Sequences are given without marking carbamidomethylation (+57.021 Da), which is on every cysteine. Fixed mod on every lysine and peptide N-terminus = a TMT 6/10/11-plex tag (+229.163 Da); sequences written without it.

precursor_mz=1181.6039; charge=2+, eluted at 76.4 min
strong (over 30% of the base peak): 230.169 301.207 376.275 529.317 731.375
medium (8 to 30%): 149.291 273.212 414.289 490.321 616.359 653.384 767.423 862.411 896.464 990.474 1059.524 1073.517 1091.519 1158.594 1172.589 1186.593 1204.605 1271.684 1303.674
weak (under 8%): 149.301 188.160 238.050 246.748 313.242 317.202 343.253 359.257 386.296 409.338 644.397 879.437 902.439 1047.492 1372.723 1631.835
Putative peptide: ALDSDMQTLVYENYNK
Conf.: very high
Elemental formula: C98[13C]8H166N22[15N]2O34S
Monoisotopic mass: 2361.1928 Da
Cleavages seen: 14 of 15
Precursor neutral mass: 2361.193 Da
Fragment matches: y1 (376.275) | y2 (490.321) | y3 (653.384) | y4 (767.423) | y5 (896.464) | y6 (1059.524) | y7 (1158.594) | y8 (1271.684) | y9 (1372.723) | y11 (1631.835) | b1 (301.207) | b2 (414.289) | b3 (529.317) | b5 (731.375) | b6 (862.411) | b7 (990.474) | b8 (1091.519) | b9 (1204.605) | b10 (1303.674) | y5-NH3 (879.437) | b8-H2O (1073.517) | b9-H2O (1186.593) | a1 (273.212) | a2 (386.296) | p-H2O++ (1172.589) | whole tag (230.169)

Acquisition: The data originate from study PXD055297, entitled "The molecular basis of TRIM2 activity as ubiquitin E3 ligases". Species listed for the study: Homo sapiens and Mus musculus. The sample: method: TMT isobaric labelling, high pH reversed-phase fractionation, nanoLC-MS/MS DDA; fraction: fraction 11. Enzyme used for proteolysis: trypsin. Precursor fragmentation: HCD.